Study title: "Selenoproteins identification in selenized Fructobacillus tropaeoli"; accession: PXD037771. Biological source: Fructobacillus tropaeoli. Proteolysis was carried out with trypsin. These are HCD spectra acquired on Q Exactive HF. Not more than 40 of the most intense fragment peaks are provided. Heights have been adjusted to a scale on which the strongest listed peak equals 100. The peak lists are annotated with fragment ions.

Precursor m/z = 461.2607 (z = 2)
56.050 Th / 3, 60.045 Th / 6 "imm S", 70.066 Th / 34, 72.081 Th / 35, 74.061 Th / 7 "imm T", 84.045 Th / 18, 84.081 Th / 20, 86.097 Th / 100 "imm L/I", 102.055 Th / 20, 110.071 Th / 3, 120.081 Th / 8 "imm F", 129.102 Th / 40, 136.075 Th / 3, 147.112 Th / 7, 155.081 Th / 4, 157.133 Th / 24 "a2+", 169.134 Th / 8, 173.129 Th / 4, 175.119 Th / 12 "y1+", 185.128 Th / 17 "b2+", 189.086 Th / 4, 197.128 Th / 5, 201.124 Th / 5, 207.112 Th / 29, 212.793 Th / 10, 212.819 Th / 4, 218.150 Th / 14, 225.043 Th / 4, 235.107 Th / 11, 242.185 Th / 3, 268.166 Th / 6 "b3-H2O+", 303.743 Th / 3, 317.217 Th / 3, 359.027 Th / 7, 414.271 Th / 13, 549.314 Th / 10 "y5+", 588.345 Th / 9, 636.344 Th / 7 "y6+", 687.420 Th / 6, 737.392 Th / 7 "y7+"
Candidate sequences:
#1 LATSGGFLR [very strong, 99%]
Modifications: none
Calculated mass: 920.5080 Da
Mass error: -1.2 ppm
Bonds covered: 4 of 8
Stretches of unproven order: L1-A2, G5-L8